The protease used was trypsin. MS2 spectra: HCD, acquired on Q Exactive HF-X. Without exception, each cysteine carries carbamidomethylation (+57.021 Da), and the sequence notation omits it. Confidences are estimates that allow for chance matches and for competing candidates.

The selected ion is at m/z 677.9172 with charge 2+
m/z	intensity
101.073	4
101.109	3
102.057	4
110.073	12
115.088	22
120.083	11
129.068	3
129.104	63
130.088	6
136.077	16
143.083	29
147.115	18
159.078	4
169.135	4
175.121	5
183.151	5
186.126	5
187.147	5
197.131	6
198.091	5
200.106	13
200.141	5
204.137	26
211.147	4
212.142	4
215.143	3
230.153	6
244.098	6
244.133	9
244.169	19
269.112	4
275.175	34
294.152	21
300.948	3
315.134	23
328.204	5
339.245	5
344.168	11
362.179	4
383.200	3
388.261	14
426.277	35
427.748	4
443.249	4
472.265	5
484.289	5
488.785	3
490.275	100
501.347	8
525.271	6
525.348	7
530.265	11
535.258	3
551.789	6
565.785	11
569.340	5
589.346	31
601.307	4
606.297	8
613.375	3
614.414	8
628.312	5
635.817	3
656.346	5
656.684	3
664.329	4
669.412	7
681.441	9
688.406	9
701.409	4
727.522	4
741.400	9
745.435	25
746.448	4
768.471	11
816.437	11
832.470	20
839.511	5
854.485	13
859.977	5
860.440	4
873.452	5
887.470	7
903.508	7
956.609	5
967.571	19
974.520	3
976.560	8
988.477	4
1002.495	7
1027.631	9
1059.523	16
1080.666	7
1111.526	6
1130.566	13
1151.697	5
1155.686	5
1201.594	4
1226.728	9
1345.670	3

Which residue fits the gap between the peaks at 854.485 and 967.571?
The residue mass of leucine or isoleucine (L/I) is 113.084, which matches the gap of 113.086.

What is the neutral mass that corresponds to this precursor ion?
That works out to 1353.820 Da: (m/z − 1.00728) × 2.

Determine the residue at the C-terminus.
That is lysine (K).

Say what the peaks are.
- 147.12: y1 +K
- 204.14: y2 +G
- 275.18: y3 +A
- 388.26: y4 +I
- 501.35: y5 +L
- 727.52: y7 +II
- 1027.63: y10 +AND
- 1155.69: y11 +Q
- 1226.73: y12 +A
- 200.14: b2 +KA
- 328.20: b3 +Q
- 628.31: b6 +AND
- 741.40: b7 +I
- 854.49: b8 +I
- 427.75: b8^2+
- 967.57: b9 +L
- 484.29: b9^2+
- 1080.67: b10 +I
- 1151.70: b11 +A
- 129.10: y1-H2O
- 130.09: y1-NH3
- 186.13: y2-H2O
- 569.34: y11-H2O^2+
- 101.11: a1
- 101.07: immonium Q

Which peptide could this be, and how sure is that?
KAQANDIILIAGK - very high